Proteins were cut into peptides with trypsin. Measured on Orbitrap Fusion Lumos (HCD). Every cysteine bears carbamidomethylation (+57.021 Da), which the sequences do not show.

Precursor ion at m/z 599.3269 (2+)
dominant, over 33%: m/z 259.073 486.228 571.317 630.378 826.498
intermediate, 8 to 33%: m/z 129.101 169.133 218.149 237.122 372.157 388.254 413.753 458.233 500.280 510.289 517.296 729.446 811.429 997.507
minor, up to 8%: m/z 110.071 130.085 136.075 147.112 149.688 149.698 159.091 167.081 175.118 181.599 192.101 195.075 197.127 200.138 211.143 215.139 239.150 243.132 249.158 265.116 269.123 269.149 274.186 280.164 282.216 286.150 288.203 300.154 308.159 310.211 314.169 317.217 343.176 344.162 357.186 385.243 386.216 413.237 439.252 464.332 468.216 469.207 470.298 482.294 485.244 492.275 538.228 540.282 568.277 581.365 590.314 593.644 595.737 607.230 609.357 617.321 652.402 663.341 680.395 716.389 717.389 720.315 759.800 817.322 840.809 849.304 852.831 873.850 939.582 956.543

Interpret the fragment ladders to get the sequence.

The precursor sits at m/z 599.3269 with charge 2+, so the neutral mass is 1196.639 Da.

With water plus a proton (19.018) as the starting point, the y ladder from the C-terminus reads:
y1 147.112: +128.094 = K
y2 218.149: +71.037 = A
y3 317.217: +99.068 = V
y4 388.254: +71.037 = A
y5 517.296: +129.042 = E
y6 630.378: +113.082 = L/I
y7 729.446: +99.068 = V
y8 826.498: +97.052 = P
y9 939.582: +113.084 = L/I
From: last y ion; to: whole peptide (MH+); difference: 258.06 = a stretch that the mass alone does not identify

Here is the b series, read from the N-terminus and starting from a proton (1.007):
b2 259.073: +258.066 = a gap consistent with E + E
b3 372.157: +113.084 = L/I
b4 469.207: +97.050 = P
b5 568.277: +99.070 = V

From these steps alone: [258.066]LPVLEAVAK. I and L are not distinguished.

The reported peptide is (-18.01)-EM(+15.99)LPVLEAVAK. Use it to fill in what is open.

(-18.01)-EM(+15.99) weighs 258.067, for the gap of 258.066.
Whole peptide: calculated 1196.647 Da, measured 1196.639.

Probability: 0.90
Fragment matches: y1-H2O = 129.101, y1-NH3 = 130.085, y1 = 147.112, int(PV-CO) = 169.133, b2-CH4SO = 195.075, int(PV) = 197.127, y2-H2O = 200.138, int(LP) = 211.143, int(LE-CO) = 215.139, y2 = 218.149, int(LE) = 243.132, b2 = 259.073, int(EAV) = 300.154, b3-CH4SO = 308.159, int(LPV) = 310.211, int(LEA) = 314.169, y3 = 317.217, a3 = 344.162, b3 = 372.157, y4 = 388.254, int(VLEA) = 413.237, y8++ = 413.753, int(PVLE) = 439.252, b4 = 469.207, y9++ = 470.298, int(PVLEA) = 510.289, y5 = 517.296, a5 = 540.282, b5 = 568.277, int(PVLEAV) = 609.357, y6 = 630.378, y7 = 729.446, y8 = 826.498, y9 = 939.582